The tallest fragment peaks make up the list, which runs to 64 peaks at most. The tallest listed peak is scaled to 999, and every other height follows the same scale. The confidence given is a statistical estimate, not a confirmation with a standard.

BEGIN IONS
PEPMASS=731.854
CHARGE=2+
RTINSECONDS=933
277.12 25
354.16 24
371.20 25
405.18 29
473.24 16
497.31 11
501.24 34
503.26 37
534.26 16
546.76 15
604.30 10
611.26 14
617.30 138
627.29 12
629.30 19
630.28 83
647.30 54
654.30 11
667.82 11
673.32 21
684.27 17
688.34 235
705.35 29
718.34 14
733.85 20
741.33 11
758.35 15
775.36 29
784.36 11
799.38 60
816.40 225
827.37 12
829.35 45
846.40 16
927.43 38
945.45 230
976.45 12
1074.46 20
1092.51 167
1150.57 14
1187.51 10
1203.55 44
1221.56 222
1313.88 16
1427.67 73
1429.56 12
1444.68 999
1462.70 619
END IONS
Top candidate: QLEFEQANEQAR
Estimated confidence: high
Alternatives: none close
Mods: none; Calculated monoisotopic mass: 1461.6848 Da; Intensity explained: 63%; Bonds covered: 8 of 11; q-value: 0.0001; Neutral mass: 1461.693 Da; Order not shown by the fragments: E9-R12
Peak labels:
503.26: y4
617.30: y5
688.34: y6
816.40: y7
945.45: y8
1092.51: y9
546.76: y9^2
1221.56: y10
667.82: y11^2
371.20: b3
647.30: b5
775.36: b6
846.40: b7
799.38: y7-NH3
927.43: y8-H2O
1203.55: y10-H2O
354.16: b3-NH3
501.24: b4-NH3
629.30: b5-H2O
630.28: b5-NH3
758.35: b6-NH3
1462.70: p
277.12: int EF
405.18: int FEQ

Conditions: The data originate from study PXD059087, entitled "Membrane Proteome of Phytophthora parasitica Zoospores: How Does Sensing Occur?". Taxon: Phytophthora nicotianae. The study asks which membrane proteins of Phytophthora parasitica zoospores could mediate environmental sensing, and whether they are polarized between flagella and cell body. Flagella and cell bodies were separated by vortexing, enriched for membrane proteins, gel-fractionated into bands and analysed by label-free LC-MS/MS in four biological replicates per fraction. The sample: material: zoospore flagella membrane fraction; time: zoospore stage; medium: V8 liquid medium, then 2% water agar for 7 days, zoospores released in water; extract: membrane-enriched (Mem-PER), SDS-PAGE gel band in-gel tryptic digest. Protein cleavage by trypsin. Instrument: timsTOF Pro.